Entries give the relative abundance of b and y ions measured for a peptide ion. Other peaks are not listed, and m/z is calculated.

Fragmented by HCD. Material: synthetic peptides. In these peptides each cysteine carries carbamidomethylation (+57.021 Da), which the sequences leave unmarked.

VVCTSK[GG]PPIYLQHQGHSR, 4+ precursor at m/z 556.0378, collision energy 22
(675.002 1000) "y16(3+)"
(716.876 800) "y12(2+)"
(478.253 500) "y12(3+)"
(668.349 400) "y11(2+)"
(563.281 300) "y9(2+)"
(199.144 240) "b2"
(621.659 240) "y15(3+)"
(708.025 140) "y17(3+)"
(558.966 110) "y13(3+)"
(789.392 100) "b6"
(849.407 100) "y7"
(619.823 90) "y10(2+)"
(359.175 70) "b3"
(481.749 60) "y8(2+)"
(395.200 50) "b6(2+)"
(443.726 50) "b7(2+)"
(587.976 50) "y14(3+)"
(881.461 40) "y14(2+)"
(425.207 30) "y7(2+)"
(445.902 30) "y11(3+)"
(460.222 30) "b4"
(361.178 20) "y6(2+)"
(456.231 20) "y4"

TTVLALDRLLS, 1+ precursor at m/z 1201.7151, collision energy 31
(488.319 1000) "y4"
(1096.672 360) "b10"
(870.504 270) "b8"
(486.292 180) "b5"
(983.588 110) "b9"
(599.376 80) "b6"
(302.171 70) "b3"
(415.255 70) "b4"
(714.403 60) "b7"
(787.467 60) "y7"

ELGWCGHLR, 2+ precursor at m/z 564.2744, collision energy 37
(642.314 1000) "y5"
(885.415 890) "y7"
(482.283 510) "y4"
(175.119 300) "y1"
(828.393 180) "y6"
(288.203 170) "y2"
(425.262 100) "y3"
(321.661 80) "y5(2+)"
(243.134 70) "b2"
(443.211 60) "y7(2+)"
(300.155 40) "b3"
(414.700 20) "y6(2+)"

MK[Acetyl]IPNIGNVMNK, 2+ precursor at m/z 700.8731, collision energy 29
(986.509 1000) "y9"
(302.153 890) "b2"
(415.237 300) "b3"
(1099.593 250) "y10"
(662.329 100) "y6"
(550.300 60) "y10(2+)"
(493.758 50) "y9(2+)"
(147.113 40) "y1"
(261.156 30) "y2"
(775.413 30) "y7"
(889.456 30) "y8"
(392.196 20) "y3"
(605.308 10) "y5"
(1269.698 10) "y11"

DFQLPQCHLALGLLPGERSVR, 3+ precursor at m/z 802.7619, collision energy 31
(952.020 1000) "y17(2+)"
(391.161 200) "b3"
(1008.562 130) "y18(2+)"
(263.103 120) "b2"
(839.464 110) "y15(2+)"
(759.449 70) "y14(2+)"
(634.378 50) "y12(2+)"
(903.494 50) "y16(2+)"
(175.119 40) "y1"
(690.920 40) "y13(2+)"
(504.245 30) "b4"
(542.317 30) "y10(2+)"
(1072.591 30) "y19(2+)"
(400.722 20) "y7(2+)"
(517.320 20) "y4"
(598.859 20) "y11(2+)"
(800.437 20) "y7"
(1083.627 10) "y10"